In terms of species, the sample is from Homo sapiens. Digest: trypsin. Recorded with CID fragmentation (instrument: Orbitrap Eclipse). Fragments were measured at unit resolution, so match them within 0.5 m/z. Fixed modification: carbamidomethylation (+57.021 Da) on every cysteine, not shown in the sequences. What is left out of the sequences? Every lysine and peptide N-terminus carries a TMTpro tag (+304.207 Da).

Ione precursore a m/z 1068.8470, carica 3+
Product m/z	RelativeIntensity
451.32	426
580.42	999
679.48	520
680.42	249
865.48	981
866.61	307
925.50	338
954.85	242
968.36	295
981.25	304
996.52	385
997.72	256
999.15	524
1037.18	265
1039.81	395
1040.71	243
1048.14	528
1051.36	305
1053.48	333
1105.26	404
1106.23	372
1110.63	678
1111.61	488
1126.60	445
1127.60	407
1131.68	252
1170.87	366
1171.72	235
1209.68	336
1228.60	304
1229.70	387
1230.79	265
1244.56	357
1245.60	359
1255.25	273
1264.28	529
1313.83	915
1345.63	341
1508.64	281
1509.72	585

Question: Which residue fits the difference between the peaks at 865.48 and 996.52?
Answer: The gap comes to 131.04. The residue that fits is methionine (M), residue mass 131.04.

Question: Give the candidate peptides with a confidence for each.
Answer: VCQEM(ox)YLTYGDGEEVGGMWVEK
Match confidence: 0.99
Other possibilities: none close

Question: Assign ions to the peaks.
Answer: 451.32: y1 | 580.42: y2 | 679.48: y3 | 680.42: y3+i | 865.48: y4 | 866.61: y4+i | 968.36: b5 | 981.25: y15(2+) | 996.52: y5 | 997.72: y5+i | 1048.14: b15(2+) | 1053.48: y6 | 1105.26: b17(2+) | 1110.63: y7 | 1111.61: y7+i | 1131.68: b6 | 1170.87: b18(2+) | 1209.68: y8 | 1244.56: b7 | 1345.63: b8 | 1508.64: b9

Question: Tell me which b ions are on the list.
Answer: b5, b6, b7, b8, b9, b15, b17 and b18.